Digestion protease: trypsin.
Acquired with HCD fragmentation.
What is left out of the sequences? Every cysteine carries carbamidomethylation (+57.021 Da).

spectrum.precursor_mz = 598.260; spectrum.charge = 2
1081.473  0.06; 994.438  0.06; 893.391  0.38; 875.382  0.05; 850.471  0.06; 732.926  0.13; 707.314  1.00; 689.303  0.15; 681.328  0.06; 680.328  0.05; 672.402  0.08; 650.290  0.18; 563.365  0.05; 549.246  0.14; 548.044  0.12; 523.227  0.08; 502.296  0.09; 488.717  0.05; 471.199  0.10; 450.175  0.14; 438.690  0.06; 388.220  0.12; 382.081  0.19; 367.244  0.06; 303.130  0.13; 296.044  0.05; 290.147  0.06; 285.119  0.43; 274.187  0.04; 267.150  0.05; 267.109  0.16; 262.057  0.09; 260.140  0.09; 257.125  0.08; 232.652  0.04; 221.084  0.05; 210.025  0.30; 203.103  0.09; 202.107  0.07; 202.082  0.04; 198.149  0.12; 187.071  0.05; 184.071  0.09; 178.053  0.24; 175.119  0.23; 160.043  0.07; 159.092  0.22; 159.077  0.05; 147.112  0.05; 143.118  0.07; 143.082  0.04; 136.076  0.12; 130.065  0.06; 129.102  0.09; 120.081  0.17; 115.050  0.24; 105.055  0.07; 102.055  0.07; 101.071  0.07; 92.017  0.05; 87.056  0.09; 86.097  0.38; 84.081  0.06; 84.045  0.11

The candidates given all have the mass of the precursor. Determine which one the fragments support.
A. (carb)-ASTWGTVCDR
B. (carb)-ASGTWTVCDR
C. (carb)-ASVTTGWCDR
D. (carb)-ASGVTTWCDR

(carb)-ASTWGTVCDR, listed as A. Looking at matched b and y ions, we get 12 for A, 9 for B, 7 for C and 7 for D.

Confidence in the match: probable, 90%
Interpreted peaks:
87.06  a1
115.05  b1
159.08  internal GT
159.09  immonium W
175.12  y1
184.07  b2-H2O
202.08  b2
285.12  b3-H2O
290.15  y2
303.13  b3
438.69  y7-NH3 2+
450.18  y3
471.20  b4-H2O
488.72  y8-H2O 2+
549.25  y4
650.29  y5
689.30  y6-H2O
707.31  y6
875.38  y7-H2O
893.39  y7
994.44  y8
1081.47  y9